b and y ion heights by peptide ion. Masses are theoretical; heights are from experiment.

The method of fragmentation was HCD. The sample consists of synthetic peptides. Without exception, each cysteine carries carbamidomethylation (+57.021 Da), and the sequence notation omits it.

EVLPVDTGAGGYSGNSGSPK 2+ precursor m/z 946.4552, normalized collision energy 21
147.11 2 y1
229.12 1 b2
244.17 5 y2
342.20 8 b3
439.26 1 b4
538.32 3 b5
646.32 3 y7
653.35 2 b6
733.35 4 y8
754.40 3 b7
775.86 100 y17^2+
832.40 5 y18^2+
882.46 3 b9
896.41 2 y9
939.48 2 b10
953.43 3 y10
1010.45 8 y11
1081.49 2 y12
1138.51 6 y13
1159.56 2 b12
1239.56 5 y14
1246.59 4 b13
1354.59 7 y15
1453.66 2 y16
1550.71 13 y17

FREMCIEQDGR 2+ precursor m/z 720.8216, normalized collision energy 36
175.12 10 y1
232.14 100 y2
304.18 7 b2
347.17 4 y3
362.65 2 b5^2+
419.19 1 b6^2+
433.22 3 b3
475.23 13 y4
564.26 5 b4
569.24 1 y9^2+
604.27 10 y5
647.29 4 y10^2+
717.35 10 y6
724.29 10 b5
837.37 7 b6
877.38 15 y7
966.42 18 b7
1008.42 16 y8
1094.48 5 b8
1137.47 26 y9
1209.50 44 b9
1266.52 3 b10

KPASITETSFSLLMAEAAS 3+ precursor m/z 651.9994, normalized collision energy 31
377.17 29 y4
448.20 32 y5
497.31 67 b5
579.24 32 y6
598.36 26 b6
692.33 38 y7
727.40 100 b7
828.45 45 b8
915.48 94 b9
1062.55 35 b10
1149.58 61 b11

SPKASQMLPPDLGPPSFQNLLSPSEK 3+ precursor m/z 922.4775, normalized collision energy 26
147.11 2 y1
157.10 2 b3^2+
185.09 4 b2
460.24 19 y4
470.75 5 b9^2+
471.26 5 b5
519.28 4 b10^2+
547.27 17 y5
625.32 4 y11^2+
660.36 5 y6
673.85 15 y12^2+
710.37 2 b14^2+
758.90 2 b15^2+
773.44 2 y7
802.41 3 b16^2+
843.44 4 b8
864.94 3 y16^2+
887.48 7 y8
913.47 100 y17^2+
940.49 54 b9
1015.54 3 y9
1037.54 2 b10
1053.54 2 b20^2+
1153.60 3 b22^2+
1162.61 3 y10
1227.12 3 y23^2+
1249.64 3 y11
1346.70 8 y12
1419.73 5 b14
1728.88 3 y16
1825.93 3 y17

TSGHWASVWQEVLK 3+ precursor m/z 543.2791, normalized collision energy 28
147.11 13 y1
189.09 6 b2
260.20 11 y2
285.13 1 b5^2+
308.69 2 y5^2+
320.65 3 b6^2+
359.27 8 y3
364.16 9 b7^2+
383.17 7 b4
401.73 37 y6^2+
413.70 4 b8^2+
451.26 5 y7^2+
488.31 26 y4
506.74 7 b9^2+
569.25 8 b5
570.76 4 b10^2+
616.37 59 y5
635.29 6 b11^2+
640.28 16 b6
684.82 1 b12^2+
691.86 2 y11^2+
720.38 11 y12^2+
727.32 42 b7
741.36 1 b13^2+
763.89 16 y13^2+
802.45 100 y6
826.38 34 b8
901.51 8 y7
988.55 9 y8
1012.46 3 b9
1059.58 3 y9
1245.66 3 y10
1269.56 1 b11

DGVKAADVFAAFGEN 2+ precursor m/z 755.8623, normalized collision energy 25
133.06 51 y1
173.06 1 b2
262.10 19 y2
272.12 3 b3
319.12 45 y3
378.70 1 b8^2+
400.22 2 b4
452.23 25 b9^2+
466.19 76 y4
471.26 7 b5
487.75 100 b10^2+
523.27 81 b11^2+
537.23 28 y5
542.29 15 b6
596.80 17 b12^2+
608.27 19 y6
625.31 22 b13^2+
657.32 9 b7
689.84 4 b14^2+
755.34 20 y7
756.39 38 b8
854.40 2 y8
903.46 26 b9
969.43 1 y9
974.49 38 b10
1045.53 83 b11
1111.51 1 y11
1192.60 35 b12
1239.60 2 y12
1249.62 13 b13
1378.66 7 b14